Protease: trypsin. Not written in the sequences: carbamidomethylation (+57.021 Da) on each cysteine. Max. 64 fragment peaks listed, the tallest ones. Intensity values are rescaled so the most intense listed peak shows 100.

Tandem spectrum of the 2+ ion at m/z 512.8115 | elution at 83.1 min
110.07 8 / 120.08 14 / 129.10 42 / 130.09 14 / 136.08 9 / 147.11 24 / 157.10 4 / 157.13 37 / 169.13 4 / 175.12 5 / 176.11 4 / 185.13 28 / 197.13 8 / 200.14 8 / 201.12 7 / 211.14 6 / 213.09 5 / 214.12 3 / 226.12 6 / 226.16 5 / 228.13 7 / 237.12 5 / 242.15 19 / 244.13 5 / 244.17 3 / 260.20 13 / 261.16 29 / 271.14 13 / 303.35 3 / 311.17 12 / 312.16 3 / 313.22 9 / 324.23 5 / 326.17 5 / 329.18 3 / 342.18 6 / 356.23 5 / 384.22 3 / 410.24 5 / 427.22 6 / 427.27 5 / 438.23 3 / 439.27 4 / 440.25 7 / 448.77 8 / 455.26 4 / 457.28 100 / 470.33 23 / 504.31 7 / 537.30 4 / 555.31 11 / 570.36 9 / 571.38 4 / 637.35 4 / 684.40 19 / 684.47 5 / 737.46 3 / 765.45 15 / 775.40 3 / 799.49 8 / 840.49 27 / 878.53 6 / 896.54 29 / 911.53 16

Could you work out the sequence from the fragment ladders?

The precursor is at m/z 512.8115, its charge is 2+, and its neutral mass is 1023.608 Da.

y ladder, read from the C-terminal end, beginning with water plus a proton (19.018):
y1 147.11: +128.09 = K
y2 261.16: +114.05 = N
y4 457.28: +196.12 = tentatively P + V, order unknown
y5 570.36: +113.08 = L/I
y6 684.40: +114.04 = N
y? 840.49: +156.09 = tentatively R, or G + V, order unknown
y? 911.53: +71.04 = A
The gap from the last y ion to the whole peptide (MH+) is 113.09, which corresponds to L/I

b ions read from the N-terminal end; the starting point is a proton (1.007):
b2 185.13: +184.12 = tentatively A + L/I, order unknown
b3 242.15: +57.02 = G
b5 455.26: +213.11 = tentatively G + R, or N + V, order unknown

Between the cleavages of b 242.15 and y 684.40, by the precursor mass: 99.07 = V

That gives LAGVNL[gap 196.12]NK; these steps do not settle the rest. Leu and Ile weigh the same, so both are written L.

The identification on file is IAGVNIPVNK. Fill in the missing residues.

PV weighs 196.121, for the gap of 196.12.
Peptide mass: 1023.608 Da (calculated).

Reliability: very strong
Labelled peaks: 147.11 = y1 +K, 261.16 = y2 +N, 457.28 = y4 +PV, 570.36 = y5 +I, 684.40 = y6 +N, 840.49 = y8 +GV, 911.53 = y9 +A, 185.13 = b2 +IA, 242.15 = b3 +G, 455.26 = b5 +VN, 129.10 = y1-H2O, 130.09 = y1-NH3, 244.13 = y2-NH3, 439.27 = y4-H2O, 440.25 = y4-NH3, 438.23 = b5-NH3, 157.13 = a2, 427.27 = a5, 157.10 = internal GV, 169.13 = internal PV-CO, 197.13 = internal PV, 200.14 = internal NI-CO, 211.14 = internal IP, 214.12 = internal VN, 228.13 = internal NI, 271.14 = internal GVN, 311.17 = internal PVN, 342.18 = internal AGVN, 384.22 = internal GVNI
Further peaks fit a co-eluting peptide: KPDLTPLLK, 2+, precursor 512.82. Ions: 226.16 = b2, 260.20 = y2, 470.33 = y4, 555.31 = b5, 571.38 = y5, 684.47 = y6, 765.45 = b7, 799.49 = y7, 878.53 = b8, 896.54 = y8